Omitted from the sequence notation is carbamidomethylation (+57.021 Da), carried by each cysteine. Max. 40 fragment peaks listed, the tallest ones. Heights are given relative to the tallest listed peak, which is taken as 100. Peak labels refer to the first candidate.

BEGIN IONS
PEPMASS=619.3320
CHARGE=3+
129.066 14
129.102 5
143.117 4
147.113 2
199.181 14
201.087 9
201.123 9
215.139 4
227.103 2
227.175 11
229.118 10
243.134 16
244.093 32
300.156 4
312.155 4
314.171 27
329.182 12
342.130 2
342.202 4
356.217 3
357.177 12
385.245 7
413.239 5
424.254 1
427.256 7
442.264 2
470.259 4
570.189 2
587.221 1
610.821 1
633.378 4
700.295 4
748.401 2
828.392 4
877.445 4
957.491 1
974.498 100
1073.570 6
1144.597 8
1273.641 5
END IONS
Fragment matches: 147.11 is y1 +K, 633.38 is y5, 748.40 is y6 +D, 877.45 is y7 +E, 974.50 is y8 +P, 1073.57 is y9 +V, 1144.60 is y10 +A, 1273.64 is y11 +E, 129.07 is b2 +GA, 244.09 is b3 +D, 357.18 is b4 +L, 470.26 is b5 +L, 129.10 is y1-H2O, 329.18 is a4, 442.26 is a5, 199.18 is LL-CO internal, 201.09 is EA internal, 201.12 is DL-CO internal, 215.14 is IE-CO internal, 227.10 is PE internal, 227.18 is LL internal, 229.12 is DL internal, 243.13 is IE internal, 300.16 is ADL internal, 314.17 is IEA internal, 342.13 is PED internal, 342.20 is DLL internal, 356.22 is LIE internal, 413.24 is ADLL internal, 427.26 is LIEA internal, 700.30 is PEDMNL internal
Peptide matches:
* GADLLIEAVPEDMNLKK, 99%
Chemical formula: C81H138N20O27S | Error: -1.0 ppm | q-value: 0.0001 | Protein: Hydroxyacyl-CoA dehydrogenase (NVIE_010920, A0A060HP25) | Protein positions: 85-101 | Organism: Nitrososphaera viennensis | Measured neutral mass: 1854.974 Da | Residues the ladder does not order: G1-A2, M13-K16

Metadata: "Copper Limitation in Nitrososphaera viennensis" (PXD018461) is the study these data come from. The analysed material came from Nitrososphaera viennensis EN76. Conditions of this sample: strain: EN76; material: cells; treatment: copper limitation (TETA chelator); time: 13 days; extract: TRIzol protein extract. Proteolytic enzyme: trypsin. For these measurements the instrument was Q Exactive Plus. Fragments with a clear isotope pattern were recalculated as singly charged ions.